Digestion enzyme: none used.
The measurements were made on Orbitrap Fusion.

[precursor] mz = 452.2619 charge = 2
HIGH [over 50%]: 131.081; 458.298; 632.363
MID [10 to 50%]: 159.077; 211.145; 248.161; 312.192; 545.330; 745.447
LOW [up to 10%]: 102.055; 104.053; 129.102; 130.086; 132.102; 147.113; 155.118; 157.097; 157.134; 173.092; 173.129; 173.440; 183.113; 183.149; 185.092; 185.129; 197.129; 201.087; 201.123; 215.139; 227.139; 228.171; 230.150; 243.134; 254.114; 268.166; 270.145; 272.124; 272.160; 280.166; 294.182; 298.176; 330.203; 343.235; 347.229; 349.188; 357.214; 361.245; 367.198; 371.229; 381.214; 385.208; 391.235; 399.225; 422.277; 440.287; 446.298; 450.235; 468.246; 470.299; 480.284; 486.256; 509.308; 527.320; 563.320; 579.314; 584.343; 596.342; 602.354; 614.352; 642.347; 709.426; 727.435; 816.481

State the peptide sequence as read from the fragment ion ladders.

With a charge of 2+, the precursor at m/z 452.2619 amounts to 902.509 Da as a neutral molecule.

y series (read from the C-terminus; start 19.018, water plus a proton):
y1 147.113: +128.095 = K
y2 248.161: +101.048 = T
y3 361.245: +113.084 = L/I
y4 458.298: +97.053 = P
y5 545.330: +87.032 = S
y6 632.363: +87.033 = S
y7 745.447: +113.084 = L/I
y8 816.481: +71.034 = A
Whole peptide (MH+) minus the last y ion: 87.04 = S

b ladder as read from the N-terminus, with a proton (1.007) as the base:
b2 159.077: +158.070 = possibly A + S, or G + T (order not shown)
b3 272.160: +113.083 = L/I

Peptide: SAISSPLTK | calculated mass: 902.507 Da. These steps cannot tell L from I.

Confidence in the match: high, 99%
Labelled peaks: 129.102 y1-H2O, 130.086 y1-NH3, 131.081 a2, 147.113 y1, 157.097 int. SP-CO, 157.134 int. AI-CO, 159.077 b2, 173.129 int. IS-CO, 183.113 int. IS-H2O, 183.149 int. PL-CO, 185.092 int. SP, 185.129 int. AI, 197.129 int. LT-H2O, 201.123 int. IS, 211.145 int. PL, 215.139 int. LT, 230.150 y2-H2O, 248.161 y2, 254.114 int. SSP-H2O, 272.124 int. SSP, 272.160 b3, 280.166 int. SPL-H2O, 294.182 int. PLT-H2O, 298.176 int. SPL, 312.192 int. PLT, 343.235 y3-H2O, 361.245 y3, 385.208 int. ISSP, 399.225 int. SPLT, 440.287 y4-H2O, 458.298 y4, 527.320 y5-H2O, 545.330 y5, 614.352 y6-H2O, 632.363 y6, 727.435 y7-H2O, 745.447 y7, 816.481 y8